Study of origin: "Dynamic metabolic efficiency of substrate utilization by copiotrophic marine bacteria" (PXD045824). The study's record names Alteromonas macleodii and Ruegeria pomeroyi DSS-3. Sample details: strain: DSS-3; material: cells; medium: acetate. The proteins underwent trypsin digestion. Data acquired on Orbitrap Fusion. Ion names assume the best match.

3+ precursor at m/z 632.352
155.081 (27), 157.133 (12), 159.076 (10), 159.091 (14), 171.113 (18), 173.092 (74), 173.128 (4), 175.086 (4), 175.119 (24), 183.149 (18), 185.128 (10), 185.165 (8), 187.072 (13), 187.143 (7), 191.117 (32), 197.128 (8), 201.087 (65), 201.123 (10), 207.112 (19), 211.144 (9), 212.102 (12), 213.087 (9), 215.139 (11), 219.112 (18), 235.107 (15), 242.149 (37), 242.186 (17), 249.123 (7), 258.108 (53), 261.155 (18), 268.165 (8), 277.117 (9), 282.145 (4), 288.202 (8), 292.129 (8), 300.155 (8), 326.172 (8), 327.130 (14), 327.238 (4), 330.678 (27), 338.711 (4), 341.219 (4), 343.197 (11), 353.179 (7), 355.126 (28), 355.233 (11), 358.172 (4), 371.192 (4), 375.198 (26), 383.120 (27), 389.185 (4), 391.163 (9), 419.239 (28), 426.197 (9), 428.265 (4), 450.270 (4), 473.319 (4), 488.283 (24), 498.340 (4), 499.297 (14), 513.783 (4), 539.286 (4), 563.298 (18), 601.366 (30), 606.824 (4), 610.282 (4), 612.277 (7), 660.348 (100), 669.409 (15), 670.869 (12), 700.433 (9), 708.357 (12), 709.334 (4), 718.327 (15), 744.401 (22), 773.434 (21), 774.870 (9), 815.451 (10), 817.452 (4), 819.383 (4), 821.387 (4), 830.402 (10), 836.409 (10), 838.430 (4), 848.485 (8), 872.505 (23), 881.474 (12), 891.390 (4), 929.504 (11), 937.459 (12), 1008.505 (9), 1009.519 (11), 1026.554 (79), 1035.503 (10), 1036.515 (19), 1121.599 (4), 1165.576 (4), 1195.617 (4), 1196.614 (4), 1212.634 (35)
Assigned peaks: y3 (261.16), y4 (375.20), y5 (488.28), y6 (601.37), y7 (700.43), y9 (929.50), y10 (1026.55), y10++ (513.78), y11 (1212.63), y11++ (606.82), y12++ (670.87), b2 (201.09), b3 (258.11), b4 (371.19), b11 (1195.62), y4-NH3 (358.17), b4-H2O (353.18), a2 (173.09), a4 (343.20), internal-GLA (242.15), internal-EGL-H2O (282.15), internal-EGL (300.16), internal-PND (327.13), internal-LLN (341.22), internal-GLAL (355.23), internal-PNDV (426.20), internal-LKW (428.27), imm W (159.09), b11 iso1 (1196.61)
Match: AEGLALKWPNDVLLNGGK, almost certain
Modifications: none | Formula: C86H139N23O25 | Matched intensity: 39% | Bond coverage: 12 of 17 | Protein: biotin--[biotin carboxyl-carrier protein] ligase (SPO2762, Q5LPT7) | Location: 96-113 | Taxon: Ruegeria pomeroyi